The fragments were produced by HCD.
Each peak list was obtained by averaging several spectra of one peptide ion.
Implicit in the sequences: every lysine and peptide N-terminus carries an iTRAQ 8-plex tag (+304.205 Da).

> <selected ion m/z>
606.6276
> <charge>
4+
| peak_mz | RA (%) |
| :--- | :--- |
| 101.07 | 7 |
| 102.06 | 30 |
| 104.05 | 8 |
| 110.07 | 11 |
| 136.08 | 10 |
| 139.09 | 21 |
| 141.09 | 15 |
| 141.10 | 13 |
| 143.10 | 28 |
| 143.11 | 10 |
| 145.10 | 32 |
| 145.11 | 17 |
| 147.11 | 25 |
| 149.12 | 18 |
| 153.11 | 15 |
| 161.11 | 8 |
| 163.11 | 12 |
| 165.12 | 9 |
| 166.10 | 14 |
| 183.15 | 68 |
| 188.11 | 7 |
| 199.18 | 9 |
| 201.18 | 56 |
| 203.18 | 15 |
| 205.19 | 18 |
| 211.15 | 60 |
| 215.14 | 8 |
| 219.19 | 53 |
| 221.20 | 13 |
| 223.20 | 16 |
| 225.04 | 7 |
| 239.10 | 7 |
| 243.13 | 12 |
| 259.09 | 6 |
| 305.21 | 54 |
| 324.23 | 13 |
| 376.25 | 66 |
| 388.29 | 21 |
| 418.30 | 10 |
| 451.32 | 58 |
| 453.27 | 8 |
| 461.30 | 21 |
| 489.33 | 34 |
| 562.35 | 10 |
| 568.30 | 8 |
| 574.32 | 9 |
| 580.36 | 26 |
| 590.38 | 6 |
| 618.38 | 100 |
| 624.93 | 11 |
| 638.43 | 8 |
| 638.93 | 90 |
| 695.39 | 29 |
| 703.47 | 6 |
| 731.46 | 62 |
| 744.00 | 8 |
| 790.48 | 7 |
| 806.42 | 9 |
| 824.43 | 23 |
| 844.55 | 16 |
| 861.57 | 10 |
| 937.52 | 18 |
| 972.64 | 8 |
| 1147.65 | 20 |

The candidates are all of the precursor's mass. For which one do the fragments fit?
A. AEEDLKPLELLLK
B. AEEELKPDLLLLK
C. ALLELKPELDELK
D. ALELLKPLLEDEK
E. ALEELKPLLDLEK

D; ALELLKPLLEDEK. b and y ion matches: 2 for A, 2 for B, 10 for C, 14 for D and 6 for E.

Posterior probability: 99%
Identified fragments:
imm E: 102.06
internal PL-CO: 183.15
internal PL: 211.15
internal LE-CO: 215.14
internal LE: 243.13
tag ion: 305.21
internal PLL: 324.23
b(1): 376.25
y(1): 451.32
internal PLLE: 453.27
b(2): 489.33
y(2)-H2O: 562.35
internal PLLED: 568.30
y(2): 580.36
a(3): 590.38
b(3): 618.38
b(6)^2: 638.93
y(3): 695.39
a(4): 703.47
b(4): 731.46
b(8)^2: 744.00
y(8)^2: 790.48
y(4)-H2O: 806.42
y(4): 824.43
b(5): 844.55
y(5): 937.52
y(7): 1147.65